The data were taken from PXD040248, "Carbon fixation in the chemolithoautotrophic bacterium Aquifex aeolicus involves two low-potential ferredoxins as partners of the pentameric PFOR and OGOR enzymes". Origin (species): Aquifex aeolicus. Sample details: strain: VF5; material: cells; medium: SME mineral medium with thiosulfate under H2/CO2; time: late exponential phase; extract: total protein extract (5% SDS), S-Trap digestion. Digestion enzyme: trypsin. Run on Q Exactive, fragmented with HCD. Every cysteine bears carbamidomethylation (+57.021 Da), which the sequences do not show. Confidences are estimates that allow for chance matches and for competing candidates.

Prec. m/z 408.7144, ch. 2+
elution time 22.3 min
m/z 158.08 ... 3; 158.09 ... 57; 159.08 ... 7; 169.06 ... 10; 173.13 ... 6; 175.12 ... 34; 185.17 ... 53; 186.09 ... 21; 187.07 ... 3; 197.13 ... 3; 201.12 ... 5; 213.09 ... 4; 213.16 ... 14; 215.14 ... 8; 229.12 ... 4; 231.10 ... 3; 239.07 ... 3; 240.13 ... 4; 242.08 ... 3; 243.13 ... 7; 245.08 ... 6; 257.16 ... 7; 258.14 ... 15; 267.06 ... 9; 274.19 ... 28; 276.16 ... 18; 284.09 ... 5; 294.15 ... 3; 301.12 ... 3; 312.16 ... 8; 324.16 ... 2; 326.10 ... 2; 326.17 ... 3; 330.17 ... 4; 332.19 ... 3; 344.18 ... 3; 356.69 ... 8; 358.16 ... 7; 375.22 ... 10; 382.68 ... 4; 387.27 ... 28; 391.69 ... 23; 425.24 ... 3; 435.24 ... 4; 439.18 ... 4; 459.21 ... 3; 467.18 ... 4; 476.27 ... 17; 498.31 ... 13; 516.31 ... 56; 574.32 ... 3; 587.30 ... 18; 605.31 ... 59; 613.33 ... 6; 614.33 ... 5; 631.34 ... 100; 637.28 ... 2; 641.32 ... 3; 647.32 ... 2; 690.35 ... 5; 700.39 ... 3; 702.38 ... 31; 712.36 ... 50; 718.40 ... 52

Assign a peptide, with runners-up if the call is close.
1. NADELVR	0.99

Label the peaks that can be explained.
y1+	175.12
y2+	274.19
y3+	387.27
y4+	516.31
y5+	631.34
y6+	702.38
b2+	186.09
b3+	301.12
y2-NH3+	257.16
y4-H2O+	498.31
y5-H2O+	613.33
b2-NH3+	169.06
b3-NH3+	284.09
a2+	158.09
int(AD-CO)	159.08
int(LV-CO)	185.17
int(AD)	187.07
int(LV)	213.16
int(EL-CO)	215.14
int(EL)	243.13
int(DE)	245.08
int(DEL)	358.16

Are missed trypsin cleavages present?
Missed cleavages: none.